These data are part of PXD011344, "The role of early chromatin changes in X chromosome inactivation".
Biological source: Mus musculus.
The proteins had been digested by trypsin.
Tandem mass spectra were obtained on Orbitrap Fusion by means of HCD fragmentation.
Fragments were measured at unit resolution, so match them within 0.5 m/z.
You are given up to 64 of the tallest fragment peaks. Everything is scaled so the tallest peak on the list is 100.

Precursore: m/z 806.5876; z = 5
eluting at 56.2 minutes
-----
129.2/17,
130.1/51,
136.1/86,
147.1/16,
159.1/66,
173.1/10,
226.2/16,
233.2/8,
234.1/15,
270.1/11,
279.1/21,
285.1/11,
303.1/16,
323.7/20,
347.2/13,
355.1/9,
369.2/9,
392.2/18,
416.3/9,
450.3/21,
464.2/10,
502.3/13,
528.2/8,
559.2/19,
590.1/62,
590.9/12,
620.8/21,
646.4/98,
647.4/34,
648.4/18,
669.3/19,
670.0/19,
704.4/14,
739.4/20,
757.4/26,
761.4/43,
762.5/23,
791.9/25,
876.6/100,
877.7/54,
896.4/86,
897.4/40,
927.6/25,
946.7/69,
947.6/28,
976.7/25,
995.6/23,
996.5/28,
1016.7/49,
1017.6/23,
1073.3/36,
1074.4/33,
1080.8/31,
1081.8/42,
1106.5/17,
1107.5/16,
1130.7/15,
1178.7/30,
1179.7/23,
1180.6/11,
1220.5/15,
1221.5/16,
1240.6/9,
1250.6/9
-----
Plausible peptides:
1) SSQQASHVAPKETFTYEWTVPKEM[Oxidation]GPTYADPVCLSK - 90%
Molecular formula: C179H270N44O58S2 | Theoretical neutral mass: 4027.8972 Da | Error: +1.1 ppm | Backbone bonds with an ion: 13 of 35 | Protein match: Ceruloplasmin (Cp, G3X8Q5) | Protein's organism: Mus musculus | Residues whose order the peaks leave open: S1-Q3, Q4-A5, S6-A9, P10-E17, T19-V20, P21-T27, Y28-A29, P31-V32
Fragment ions:
y1-H2O 129.2
immonium Y 136.1
y1 147.1
immonium W 159.1
y2 234.1
b3-H2O 285.1
b3 303.1
y6++ 323.7
y3 347.2
y4 450.3
b5 502.3
y6 646.4
y6 isotope 647.4
y7 761.4
y7 isotope 762.5
y16++ 876.6
b9 896.4
b9 isotope 897.4
b17++ 946.7
y18++ 976.7
y9 995.6
b20-H2O++ 1130.7
y12 or b12 1250.6